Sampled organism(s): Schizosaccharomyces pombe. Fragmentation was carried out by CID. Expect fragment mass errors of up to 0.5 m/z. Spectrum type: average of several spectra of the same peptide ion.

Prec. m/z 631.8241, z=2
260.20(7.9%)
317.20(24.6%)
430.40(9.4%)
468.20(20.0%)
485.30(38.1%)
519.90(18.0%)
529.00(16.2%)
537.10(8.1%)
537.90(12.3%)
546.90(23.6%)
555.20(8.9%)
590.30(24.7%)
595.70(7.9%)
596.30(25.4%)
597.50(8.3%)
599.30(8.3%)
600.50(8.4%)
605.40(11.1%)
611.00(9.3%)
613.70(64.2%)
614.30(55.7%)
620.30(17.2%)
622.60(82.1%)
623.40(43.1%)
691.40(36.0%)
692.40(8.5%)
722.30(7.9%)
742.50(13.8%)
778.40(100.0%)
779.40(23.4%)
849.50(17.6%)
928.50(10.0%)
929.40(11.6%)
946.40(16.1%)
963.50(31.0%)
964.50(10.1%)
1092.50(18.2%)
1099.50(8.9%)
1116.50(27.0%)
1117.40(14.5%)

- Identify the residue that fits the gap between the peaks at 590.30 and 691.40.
  Peak-to-peak difference 101.10; matches threonine (T), residue mass 101.05.

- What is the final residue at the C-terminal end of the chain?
  K, lysine.

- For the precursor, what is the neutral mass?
  Multiplying (m/z − 1.00728) by 2 gives a neutral mass of 1261.634 Da.

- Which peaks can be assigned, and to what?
  260.20	y2
317.20	y3
430.40	y4
590.30	y5
691.40	y6
778.40	y7
849.50	y8
963.50	y9
1092.50	y10
546.90	y10(2+)
596.30	y11(2+)
485.30	b5
946.40	b9
1116.50	b11
537.90	y10-18(2+)
468.20	b5-17
555.20	b6-17
928.50	b9-18
929.40	b9-17
1099.50	b11-17
622.60	precursor-18(2+)
692.40	y6 13C
779.40	y7 13C
964.50	y9 13C
1117.40	b11 13C

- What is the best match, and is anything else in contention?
  AVENASTC(+57.02)IGIK, 99%

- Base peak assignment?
  Peak at m/z 778.40, assigned y7: the last 7 residues (STCIGIK), charge 1+.

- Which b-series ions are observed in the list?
  b5, b9 and b11.